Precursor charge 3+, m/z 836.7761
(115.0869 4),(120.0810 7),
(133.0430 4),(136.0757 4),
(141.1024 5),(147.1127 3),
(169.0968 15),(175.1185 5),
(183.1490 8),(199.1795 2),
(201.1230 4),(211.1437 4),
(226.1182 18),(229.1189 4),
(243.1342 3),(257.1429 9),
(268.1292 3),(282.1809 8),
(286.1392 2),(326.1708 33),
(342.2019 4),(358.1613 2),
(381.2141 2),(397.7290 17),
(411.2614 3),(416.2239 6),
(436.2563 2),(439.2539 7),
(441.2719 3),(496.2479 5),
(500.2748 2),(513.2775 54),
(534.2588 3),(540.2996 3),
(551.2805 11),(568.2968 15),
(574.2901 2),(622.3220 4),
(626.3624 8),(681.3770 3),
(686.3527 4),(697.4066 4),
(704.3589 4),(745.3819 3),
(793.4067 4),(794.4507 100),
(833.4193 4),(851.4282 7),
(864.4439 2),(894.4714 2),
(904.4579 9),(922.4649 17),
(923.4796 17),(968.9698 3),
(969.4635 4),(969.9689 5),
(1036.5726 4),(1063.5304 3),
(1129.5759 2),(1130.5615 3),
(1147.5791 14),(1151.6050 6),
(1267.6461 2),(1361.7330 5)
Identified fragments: imm F = 120.0810, int(AP-28) = 141.1024, int(AP) = 169.0968, y1 = 175.1185, int(PL-28) = 183.1490, int(LD-28) = 201.1230, int(PL) = 211.1437, int(PQ) = 226.1182, int(LD) = 229.1189, int(LE) = 243.1342, y5(2+) = 257.1429, b3-18 = 268.1292, int(PAL) = 282.1809, b3 = 286.1392, int(PLD) = 326.1708, int(LDL) = 342.2019, int(DLE) = 358.1613, b4-18 = 381.2141, y8(2+) = 397.7290, y4 = 416.2239, int(PQPL) = 436.2563, int(PLDL) = 439.2539, y5-17 = 496.2479, b5 = 500.2748, y5 = 513.2775, int(PQPLD) = 551.2805, int(PLDLE) = 568.2968, y6 = 626.3624, y13(2+) = 681.3770, b7-18 = 686.3527, y7 = 697.4066, b7 = 704.3589, y8 = 794.4507, b8-18 = 833.4193, b8 = 851.4282, y17-17(2+) = 894.4714, b9-18 = 904.4579, b9 = 922.4649, y10 = 1036.5726, b11-18 = 1129.5759, b11-17 = 1130.5615, b11 = 1147.5791, y11 = 1151.6050, y13 = 1361.7330
Putative peptide: SPTITGFFAPQPLDLEPALPPGSR
Estimated confidence: 0.99
Monoisotopic mass: 2507.3060 Da
Organism: Homo sapiens
Stretches of unproven order: S1-T3, I4-T5, G6-F7, P10-Q11, P12-L13, L15-E16, P21-S23

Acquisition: Sample: Homo sapiens. Experimental condition: material: colorectal tissue, microdissected cells (FFPE); clinical group: adenoma. Proteins were cut into peptides with trypsin. The spectra were recorded with HCD fragmentation.